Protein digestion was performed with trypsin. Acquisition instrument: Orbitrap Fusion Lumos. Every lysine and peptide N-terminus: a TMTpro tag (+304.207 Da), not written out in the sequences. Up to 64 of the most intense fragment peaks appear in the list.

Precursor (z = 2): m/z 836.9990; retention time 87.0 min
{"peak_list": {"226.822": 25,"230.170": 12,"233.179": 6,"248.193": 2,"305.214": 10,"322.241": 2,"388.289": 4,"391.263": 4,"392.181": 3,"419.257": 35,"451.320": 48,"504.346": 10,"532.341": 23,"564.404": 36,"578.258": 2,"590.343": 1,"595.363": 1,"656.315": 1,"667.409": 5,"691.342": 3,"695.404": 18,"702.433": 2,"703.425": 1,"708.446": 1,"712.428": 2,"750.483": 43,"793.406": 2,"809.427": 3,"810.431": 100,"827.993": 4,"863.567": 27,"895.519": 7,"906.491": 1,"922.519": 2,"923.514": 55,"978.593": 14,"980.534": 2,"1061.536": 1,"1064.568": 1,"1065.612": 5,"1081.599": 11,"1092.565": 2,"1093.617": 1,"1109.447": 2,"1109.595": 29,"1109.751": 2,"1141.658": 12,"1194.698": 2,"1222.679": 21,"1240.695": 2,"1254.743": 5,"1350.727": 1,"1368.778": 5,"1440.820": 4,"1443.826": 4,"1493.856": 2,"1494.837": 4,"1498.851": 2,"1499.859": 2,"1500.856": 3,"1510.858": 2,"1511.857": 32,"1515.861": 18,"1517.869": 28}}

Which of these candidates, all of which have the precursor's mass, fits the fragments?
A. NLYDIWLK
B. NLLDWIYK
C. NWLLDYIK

A, sequence NLYDIWLK. Per candidate, the matched b and y ions number 14 for A, 6 for B and 6 for C.

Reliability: near certain, 99%
Peaks accounted for: 305.214 (tag ion) | 391.263 (a1) | 392.181 (internal LYD) | 419.257 (b1) | 451.320 (y1) | 504.346 (a2) | 532.341 (b2) | 564.404 (y2) | 578.258 (internal YDIW) | 667.409 (a3) | 695.404 (b3) | 750.483 (y3) | 793.406 (b4-NH3) | 810.431 (b4) | 827.993 (precursor-H2O++) | 863.567 (y4) | 895.519 (a5) | 906.491 (b5-NH3) | 923.514 (b5) | 978.593 (y5) | 1081.599 (a6) | 1092.565 (b6-NH3) | 1109.595 (b6) | 1141.658 (y6) | 1222.679 (b7) | 1254.743 (y7)